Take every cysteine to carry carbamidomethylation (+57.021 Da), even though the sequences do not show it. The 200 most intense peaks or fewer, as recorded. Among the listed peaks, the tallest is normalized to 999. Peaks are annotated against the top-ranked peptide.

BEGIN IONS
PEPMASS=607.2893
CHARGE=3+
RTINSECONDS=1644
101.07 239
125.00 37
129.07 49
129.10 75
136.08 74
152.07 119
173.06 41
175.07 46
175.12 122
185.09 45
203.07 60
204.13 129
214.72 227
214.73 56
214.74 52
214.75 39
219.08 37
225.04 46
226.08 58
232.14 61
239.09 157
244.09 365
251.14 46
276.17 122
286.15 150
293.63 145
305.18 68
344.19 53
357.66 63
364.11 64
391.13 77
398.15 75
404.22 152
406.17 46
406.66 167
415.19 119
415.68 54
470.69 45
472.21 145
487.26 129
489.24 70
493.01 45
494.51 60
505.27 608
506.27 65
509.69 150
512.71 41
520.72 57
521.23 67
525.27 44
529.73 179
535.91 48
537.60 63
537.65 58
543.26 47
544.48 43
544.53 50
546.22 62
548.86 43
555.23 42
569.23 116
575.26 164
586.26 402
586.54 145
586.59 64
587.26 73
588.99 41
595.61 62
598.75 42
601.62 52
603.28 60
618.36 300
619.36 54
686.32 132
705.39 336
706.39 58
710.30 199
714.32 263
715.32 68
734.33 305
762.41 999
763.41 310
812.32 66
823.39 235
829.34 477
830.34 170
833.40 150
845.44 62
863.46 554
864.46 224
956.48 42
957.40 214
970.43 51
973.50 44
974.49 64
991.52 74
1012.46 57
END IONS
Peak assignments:
101.07: Q immonium
175.12: y1
244.09: int QD
276.17: y2
286.15: b2
293.63: b5^2+
344.19: y6-H2O^2+
357.66: b6^2+
404.22: y3
406.17: b7-H2O^2+
406.66: b7-NH3^2+
415.19: b3
470.69: b8-NH3^2+
472.21: b4
487.26: y4-H2O
505.27: y4
506.27: y4 13C
520.72: b9-H2O^2+
521.23: b9-H2O^2+ 13C
529.73: b9^2+
569.23: b5-NH3
586.26: b5
587.26: b5 13C
618.36: y5
619.36: y5 13C
686.32: a6
705.39: y6
706.39: y6 13C
714.32: b6
715.32: b6 13C
762.41: y7
763.41: y7 13C
812.32: b7-NH3
829.34: b7
830.34: b7 13C
845.44: y8-H2O
863.46: y8
864.46: y8 13C
957.40: b8
973.50: y9-H2O
974.49: y9-NH3
991.52: y9
Suggested sequence: REEGNQDQTGSLTQTR
How sure: very strong
Modifications: none; Chemical formula: C70H118N26O31; Calculated mass: 1818.8456 Da; Intensity explained: 65%; Cleavages seen: 14 of 15; Protein match: Rho guanine nucleotide exchange factor 17 (Arhgef17, Q80U35); Position in protein: 928-943; Species: Mus musculus

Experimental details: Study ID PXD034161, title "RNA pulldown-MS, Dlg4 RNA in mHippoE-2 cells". Origin (species): Mus musculus. Experimental condition: strain: mHippoE-2; material: hippocampal cell line lysate; extract: RNA pulldown, streptavidin-agarose, biotin elution. Digestion was done with trypsin. MS/MS acquired on Q Exactive HF.